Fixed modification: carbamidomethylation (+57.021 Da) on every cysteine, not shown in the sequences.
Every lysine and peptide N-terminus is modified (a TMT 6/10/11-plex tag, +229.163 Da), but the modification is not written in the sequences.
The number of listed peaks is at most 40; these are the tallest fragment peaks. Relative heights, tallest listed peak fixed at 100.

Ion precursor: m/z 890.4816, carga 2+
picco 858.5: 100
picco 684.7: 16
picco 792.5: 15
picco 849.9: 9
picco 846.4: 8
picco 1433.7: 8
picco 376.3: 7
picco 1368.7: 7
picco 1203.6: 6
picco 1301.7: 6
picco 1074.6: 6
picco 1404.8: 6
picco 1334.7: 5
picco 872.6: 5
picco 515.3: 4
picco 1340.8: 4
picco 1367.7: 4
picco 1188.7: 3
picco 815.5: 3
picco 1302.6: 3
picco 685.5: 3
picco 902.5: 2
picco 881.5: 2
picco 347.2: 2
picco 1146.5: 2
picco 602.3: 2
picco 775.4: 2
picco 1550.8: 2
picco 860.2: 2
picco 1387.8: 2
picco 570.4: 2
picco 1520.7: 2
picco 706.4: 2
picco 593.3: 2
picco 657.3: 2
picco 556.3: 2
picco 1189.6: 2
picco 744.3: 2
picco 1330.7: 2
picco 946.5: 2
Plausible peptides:
1) GVAINM[+15.9949]VTEEDK: 90%
Modified residues: oxidation on M6
Intensity explained: 15%
Source protein: Eukaryotic initiation factor 4A-I (EIF4A1, P60842)
Order not fixed by the main ion series: G1-I4, M6-D11
Ion assignments: 376.3 y(1)+; 570.4 b(4)+; 602.3 y(3)-H2O+; 684.7 b(5)+; 881.5 precursor-H2O++; 902.5 a(7)+; 1387.8 b(11)-NH3+; 1404.8 b(11)+

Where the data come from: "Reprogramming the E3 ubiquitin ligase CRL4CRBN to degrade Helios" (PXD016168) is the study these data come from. Species of origin: Homo sapiens. Sample details: run type: fraction series; strain: Jurkat; material: cells; health: T-cell acute lymphoblastic leukemia cell line; time: 4 hours; tmt channels: vehicle (DMSO) x3, ALV1 1 µM, ALV2 1 µM; fraction: 23. The enzyme used for digestion was trypsin. Instrument: Orbitrap Fusion Lumos, CID. Fragments were measured at unit resolution, so match them within 0.5 m/z.